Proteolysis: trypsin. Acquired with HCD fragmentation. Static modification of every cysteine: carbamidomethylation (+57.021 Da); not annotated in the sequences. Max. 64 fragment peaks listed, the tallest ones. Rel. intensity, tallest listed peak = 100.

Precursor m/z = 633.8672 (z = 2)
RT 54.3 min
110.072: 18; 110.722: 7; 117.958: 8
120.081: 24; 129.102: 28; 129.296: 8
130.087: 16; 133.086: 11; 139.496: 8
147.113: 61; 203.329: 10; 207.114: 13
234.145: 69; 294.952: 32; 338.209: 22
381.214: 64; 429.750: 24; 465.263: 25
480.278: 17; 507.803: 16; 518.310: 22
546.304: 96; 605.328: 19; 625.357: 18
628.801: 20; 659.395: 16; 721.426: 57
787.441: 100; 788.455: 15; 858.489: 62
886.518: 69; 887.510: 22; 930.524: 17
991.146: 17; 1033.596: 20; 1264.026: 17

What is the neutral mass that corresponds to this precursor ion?
Taking the proton mass 1.00728 off the m/z and then multiplying by 2 gives 1265.720 Da.

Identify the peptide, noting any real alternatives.
[Gln->pyro-Glu]-QLIAHLQVFSK, 99%

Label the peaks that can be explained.
  110.072 imm. H
  120.081 imm. F
  129.102 y1-H2O+
  130.087 y1-NH3+
  147.113 y1+
  207.114 b2-H2O+
  234.145 y2+
  338.209 b3+
  381.214 y3+
  429.750 y7++
  465.263 y8++
  480.278 y4+
  518.310 a5+
  546.304 b5+
  625.357 prec-NH3++
  659.395 b6+
  721.426 y6+
  787.441 b7+
  858.489 y7+
  886.518 b8+
  1033.596 b9+

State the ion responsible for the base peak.
What appears at m/z 787.441 is b7+, namely the first 7 residues (QLIAHLQ), charge 1+.